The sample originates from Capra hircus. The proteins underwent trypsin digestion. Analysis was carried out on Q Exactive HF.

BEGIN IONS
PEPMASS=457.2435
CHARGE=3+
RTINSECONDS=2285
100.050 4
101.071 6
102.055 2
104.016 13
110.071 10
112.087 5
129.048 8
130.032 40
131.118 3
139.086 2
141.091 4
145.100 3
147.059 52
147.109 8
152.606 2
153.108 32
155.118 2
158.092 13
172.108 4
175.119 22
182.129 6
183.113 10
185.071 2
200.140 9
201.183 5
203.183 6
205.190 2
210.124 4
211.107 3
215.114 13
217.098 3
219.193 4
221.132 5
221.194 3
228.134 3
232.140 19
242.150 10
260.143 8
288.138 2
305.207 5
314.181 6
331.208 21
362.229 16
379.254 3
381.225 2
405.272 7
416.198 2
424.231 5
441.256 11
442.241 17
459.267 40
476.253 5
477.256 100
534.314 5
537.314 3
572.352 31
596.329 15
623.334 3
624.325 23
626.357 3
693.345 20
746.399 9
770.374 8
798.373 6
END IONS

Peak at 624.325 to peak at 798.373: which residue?
The match is cysteine (C) with propionamide: gap 174.048, residue mass 174.046.

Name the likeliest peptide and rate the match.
{"(itraq8)-GDFC(pam)IQVGR": "highly likely"}

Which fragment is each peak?
m/z 101.071: imm. Q
m/z 112.087: imm. R-NH3
m/z 158.092: y(1)-NH3
m/z 175.119: y(1)
m/z 200.140: internal QV-CO
m/z 215.114: y(2)-NH3
m/z 228.134: internal QV
m/z 232.140: y(2)
m/z 242.150: internal IQ
m/z 260.143: internal C(pam)I-CO
m/z 288.138: internal C(pam)I
m/z 314.181: y(3)-NH3
m/z 331.208: y(3)
m/z 362.229: b(1)
m/z 416.198: internal C(pam)IQ
m/z 441.256: y(4)-H2O
m/z 442.241: y(4)-NH3
m/z 459.267: y(4)
m/z 477.256: b(2)
m/z 572.352: y(5)
m/z 596.329: a(3)
m/z 624.325: b(3)
m/z 746.399: y(6)
m/z 798.373: b(4)

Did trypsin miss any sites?
Zero.

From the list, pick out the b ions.
b1, b2, b3 and b4.

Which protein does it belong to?
Nucleoside diphosphate kinase (A0A8C2QYC5), residues 303 to 311; the same sequence is also encoded elsewhere (other genes: 3).

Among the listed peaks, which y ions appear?
y1, y2, y3, y4, y5 and y6.